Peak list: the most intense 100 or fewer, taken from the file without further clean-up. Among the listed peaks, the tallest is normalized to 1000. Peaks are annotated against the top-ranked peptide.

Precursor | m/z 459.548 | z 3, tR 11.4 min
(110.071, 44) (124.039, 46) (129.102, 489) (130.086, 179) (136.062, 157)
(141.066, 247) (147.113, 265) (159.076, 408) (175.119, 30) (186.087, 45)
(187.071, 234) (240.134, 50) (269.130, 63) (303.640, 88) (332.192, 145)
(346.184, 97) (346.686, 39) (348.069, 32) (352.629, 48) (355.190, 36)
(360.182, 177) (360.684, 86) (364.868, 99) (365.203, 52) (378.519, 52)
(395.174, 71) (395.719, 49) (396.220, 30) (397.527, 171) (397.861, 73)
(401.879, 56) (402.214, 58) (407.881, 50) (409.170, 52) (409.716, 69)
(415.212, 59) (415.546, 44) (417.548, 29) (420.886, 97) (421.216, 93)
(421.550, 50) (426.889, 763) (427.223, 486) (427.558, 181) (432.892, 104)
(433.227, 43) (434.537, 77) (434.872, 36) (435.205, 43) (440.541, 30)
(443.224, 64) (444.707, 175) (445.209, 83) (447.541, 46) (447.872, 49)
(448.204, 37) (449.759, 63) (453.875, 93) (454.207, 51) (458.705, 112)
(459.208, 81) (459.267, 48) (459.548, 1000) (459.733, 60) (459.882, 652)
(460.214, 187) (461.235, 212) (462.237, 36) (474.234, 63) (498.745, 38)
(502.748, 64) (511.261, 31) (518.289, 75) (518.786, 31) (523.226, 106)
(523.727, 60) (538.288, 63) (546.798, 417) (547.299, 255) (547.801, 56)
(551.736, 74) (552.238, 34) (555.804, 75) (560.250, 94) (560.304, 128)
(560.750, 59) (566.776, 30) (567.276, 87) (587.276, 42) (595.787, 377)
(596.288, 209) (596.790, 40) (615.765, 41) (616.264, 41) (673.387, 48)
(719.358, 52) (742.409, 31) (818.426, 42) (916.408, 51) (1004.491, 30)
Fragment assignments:
110.071,imm H
129.102,y1-H2O
130.086,y1-NH3
147.113,y1
159.076,a2
186.087,internal GQ
187.071,b2
269.130,b5(2+)
303.640,b6-H3PO4(2+)
332.192,y3
352.629,b6(2+)
360.182,b7-H3PO4(2+)
360.684,b7-H3PO4(2+)+i
378.519,y9(3+)
397.527,y10(3+)
397.861,y10(3+)+i
409.170,b7(2+)
409.716,b8-H3PO4(2+)
426.889,p-H3PO4(3+)
427.223,p-H3PO4(3+)+i
427.558,p-H3PO4(3+)+2i
440.541,y11(3+)
443.224,y4-H2O
449.759,y8-H3PO4(2+)
453.875,p-NH3(3+)
454.207,p-NH3(3+)+i
459.548,p(3+)
459.882,p(3+)+i
460.214,p(3+)+2i
461.235,y4
462.237,y4+i
474.234,b9-H3PO4(2+)
498.745,y8(2+)
502.748,b10-H3PO4(2+)
518.289,y9-H3PO4(2+)
518.786,y9-H3PO4(2+)+i
523.226,b9(2+)
523.727,b9(2+)+i
546.798,y10-H3PO4(2+)
547.299,y10-H3PO4(2+)+i
547.801,y10-H3PO4(2+)+2i
551.736,b10(2+)
552.238,b10(2+)+i
560.304,y5
566.776,b11-H3PO4(2+)
567.276,y9(2+)
587.276,y10-NH3(2+)
595.787,y10(2+)
596.288,y10(2+)+i
596.790,y10(2+)+2i
615.765,b11(2+)
616.264,b11(2+)+i
673.387,y6
719.358,b7-H3PO4
742.409,y7-H3PO4
818.426,b8-H3PO4
916.408,b8
1004.491,b10-H3PO4
Best candidate: GEGHRS[+79.9663]LVEGQK
Confidence: 0.99
Mods: phosphorylation on S6 | Molecular formula: C53H90N19O22P | Share of listed intensity explained: 76% | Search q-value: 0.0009 | Protein match: Probable cold-shock protein (PA1159, Q9I4H8) | Taxon: Pseudomonas aeruginosa | Order not shown by the fragments: none

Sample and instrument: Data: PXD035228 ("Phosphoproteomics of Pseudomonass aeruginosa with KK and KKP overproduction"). Species of origin: Pseudomonas aeruginosa PAO1. Sample details: strain: PAO1; genotype: overexpression of pfkA-pfkB-pfpC (KKP) from pHERD20T; treatment: L-arabinose induction; medium: LB with ampicillin. Digestion was done with trypsin. The peptide ions were fragmented by HCD; the mass spectrometer was Q Exactive HF.